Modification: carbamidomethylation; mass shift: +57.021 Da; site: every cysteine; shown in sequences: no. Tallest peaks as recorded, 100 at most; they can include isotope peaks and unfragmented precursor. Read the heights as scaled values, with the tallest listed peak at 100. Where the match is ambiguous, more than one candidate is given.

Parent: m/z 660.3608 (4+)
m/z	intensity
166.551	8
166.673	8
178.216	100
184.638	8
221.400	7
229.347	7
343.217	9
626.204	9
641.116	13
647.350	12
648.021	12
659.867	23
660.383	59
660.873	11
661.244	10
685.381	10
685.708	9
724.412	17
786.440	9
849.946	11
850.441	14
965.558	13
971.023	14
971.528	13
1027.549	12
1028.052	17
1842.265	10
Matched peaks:
724.41	y6
965.56	y8 +QL
647.35	y11^2 +DNV
849.95	y14^2 +EYL
971.02	y15^2 +K(gg)
1027.55	y16^2 +L
685.38	y16^3
850.44	y14^2 13C
971.53	y15^2 13C
1028.05	y16^2 13C
Putative peptide: GISDLVLK(gg)EYLDNVQLGHILER (0.90)
Mods: a diglycine remnant of ubiquitin on K8
Chemical formula: C117H192N32O37
From protein: ATP-binding cassette sub-family D member 3 (ABCD3, P28288)
Species: Homo sapiens
Observed mass: 2637.414 Da
Order not shown by the fragments: G1-V6, E9-L11, D12-V14, Q15-L16, G17-R22

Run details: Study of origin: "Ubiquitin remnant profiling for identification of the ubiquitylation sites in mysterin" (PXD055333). This sample is of Homo sapiens origin. Conditions of this sample: strain: HEK293T; material: cells; genotype: mysterin wild type overexpression; extract: K-ε-GG ubiquitin remnant peptide enrichment. The proteins had been digested by trypsin. Setup: Orbitrap Fusion Lumos, HCD.